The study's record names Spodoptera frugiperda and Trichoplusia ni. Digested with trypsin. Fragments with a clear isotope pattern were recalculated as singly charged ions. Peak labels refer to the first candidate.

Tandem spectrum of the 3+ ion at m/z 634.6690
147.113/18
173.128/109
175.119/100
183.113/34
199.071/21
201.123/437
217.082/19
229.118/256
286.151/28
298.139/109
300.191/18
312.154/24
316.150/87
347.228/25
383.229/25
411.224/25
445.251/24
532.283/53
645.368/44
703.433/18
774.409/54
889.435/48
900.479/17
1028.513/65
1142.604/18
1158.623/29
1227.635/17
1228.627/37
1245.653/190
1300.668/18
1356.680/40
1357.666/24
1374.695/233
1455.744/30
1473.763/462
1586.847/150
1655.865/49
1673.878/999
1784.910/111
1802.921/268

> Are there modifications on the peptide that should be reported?
The answer is no.

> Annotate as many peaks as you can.
175.119: y(1), 199.071: ES-H2O internal, 201.123: a(2), 217.082: ES internal, 229.118: b(2), 286.151: y(2)-NH3, 298.139: b(3)-H2O, 300.191: SIV internal, 316.150: b(3), 411.224: b(4)-H2O, 445.251: y(4), 532.283: y(5), 645.368: y(6), 774.409: y(7), 889.435: y(8), 1028.513: y(9)-NH3, 1158.623: y(10), 1227.635: y(11)-H2O, 1228.627: y(11)-NH3, 1245.653: y(11), 1356.680: y(12)-H2O, 1357.666: y(12)-NH3, 1374.695: y(12), 1455.744: y(13)-H2O, 1473.763: y(13), 1586.847: y(14), 1655.865: y(15)-H2O, 1673.878: y(15), 1784.910: y(16)-H2O, 1802.921: y(16)

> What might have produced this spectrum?
VESIVESLRDELSAAQR
Confidence: 99%